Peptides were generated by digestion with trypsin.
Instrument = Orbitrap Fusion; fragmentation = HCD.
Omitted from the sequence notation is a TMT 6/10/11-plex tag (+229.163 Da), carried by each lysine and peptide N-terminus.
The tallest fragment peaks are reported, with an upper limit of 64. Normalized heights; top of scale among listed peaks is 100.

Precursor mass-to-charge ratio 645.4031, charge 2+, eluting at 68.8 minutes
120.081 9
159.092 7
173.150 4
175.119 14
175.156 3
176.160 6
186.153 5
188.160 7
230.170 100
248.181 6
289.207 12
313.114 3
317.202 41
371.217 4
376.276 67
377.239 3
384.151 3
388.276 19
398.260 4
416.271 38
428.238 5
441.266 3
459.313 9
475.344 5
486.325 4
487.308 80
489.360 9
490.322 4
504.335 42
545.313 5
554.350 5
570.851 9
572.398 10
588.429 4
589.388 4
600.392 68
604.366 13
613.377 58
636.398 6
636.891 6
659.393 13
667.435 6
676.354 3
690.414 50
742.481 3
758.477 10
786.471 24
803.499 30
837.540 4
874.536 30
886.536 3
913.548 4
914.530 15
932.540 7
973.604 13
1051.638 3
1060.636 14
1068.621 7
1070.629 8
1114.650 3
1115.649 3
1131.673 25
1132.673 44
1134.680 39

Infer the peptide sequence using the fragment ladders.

The precursor is at m/z 645.4031, its charge is 2+, and its neutral mass is 1288.792 Da.

Stepping through the y ions from the C-terminus, beginning from water plus a proton (19.018):
y1 376.276: +357.258 = K(+229.16)
y2 504.335: +128.059 = Q
y3 690.414: +186.079 = W
y4 803.499: +113.085 = L/I
y5 874.536: +71.037 = A
y6 973.604: +99.068 = V
Beyond the last y ion, up to the whole peptide (MH+): 316.19 = S with the terminal +229.16

b ladder, starting at 1.007 for a proton, read from the N-terminus:
b1 317.202: +316.195 = S with the terminal +229.16
b2 416.271: +99.069 = V
b3 487.308: +71.037 = A
b4 600.392: +113.084 = L/I
b5 786.471: +186.079 = W
b6 914.530: +128.059 = Q
From the last b ion up to MH+ less water: 357.26 = K(+229.16)

The peptide comes out as SVALWQK, calculated mass 1288.791 Da. The ladders do not distinguish L from I.

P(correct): 99%
Peak annotations: immonium W = 159.09; cleaved tag = 230.17; a1 = 289.21; b1 = 317.20; y1 = 376.28; a2 = 388.28; b2-H2O = 398.26; b2 = 416.27; a3 = 459.31; y2-H2O = 486.33; b3 = 487.31; y2 = 504.34; a4 = 572.40; b4 = 600.39; parent-H2O 2+ = 636.40; parent-NH3 2+ = 636.89; y3 = 690.41; a5 = 758.48; b5 = 786.47; y4 = 803.50; y5 = 874.54; a6 = 886.54; b6 = 914.53; y6 = 973.60